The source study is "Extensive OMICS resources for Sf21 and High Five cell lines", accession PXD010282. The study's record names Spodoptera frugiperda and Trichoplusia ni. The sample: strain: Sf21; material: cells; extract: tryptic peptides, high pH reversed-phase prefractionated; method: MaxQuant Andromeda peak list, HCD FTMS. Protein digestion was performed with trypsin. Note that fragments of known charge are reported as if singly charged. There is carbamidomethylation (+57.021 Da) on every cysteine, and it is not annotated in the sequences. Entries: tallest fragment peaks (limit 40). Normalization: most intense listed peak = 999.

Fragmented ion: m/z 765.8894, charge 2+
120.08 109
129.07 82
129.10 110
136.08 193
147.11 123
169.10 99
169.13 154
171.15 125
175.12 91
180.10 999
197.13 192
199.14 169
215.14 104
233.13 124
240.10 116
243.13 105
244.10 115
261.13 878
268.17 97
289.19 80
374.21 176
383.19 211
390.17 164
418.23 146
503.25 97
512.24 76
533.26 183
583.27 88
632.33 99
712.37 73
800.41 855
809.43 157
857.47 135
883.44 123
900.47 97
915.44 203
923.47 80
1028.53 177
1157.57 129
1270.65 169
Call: IM(ox)LELDPAVDEAAK
P(correct): 99%
Intensity explained: 62%
Bonds covered: 10 of 13
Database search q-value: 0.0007
Measured neutral mass: 1529.764 Da
Identified fragments: 261.13 b2 | 800.41 y8 | 383.19 internal DPAV | 915.44 y9 | 197.13 b2-CH4SO | 533.26 y5 | 1028.53 y10 | 374.21 b3 | 1270.65 y12 | 390.17 internal M(ox)LE | 418.23 y4 | 1157.57 y11 | 233.13 a2 | 147.11 y1 | 129.10 y1-H2O | 243.13 internal LE | 215.14 internal LE-CO | 169.10 internal PA | 632.33 y6 | 503.25 b4 | 268.17 internal PAV | 583.27 internal PAVDEA | 289.19 y3 | 512.24 internal PAVDE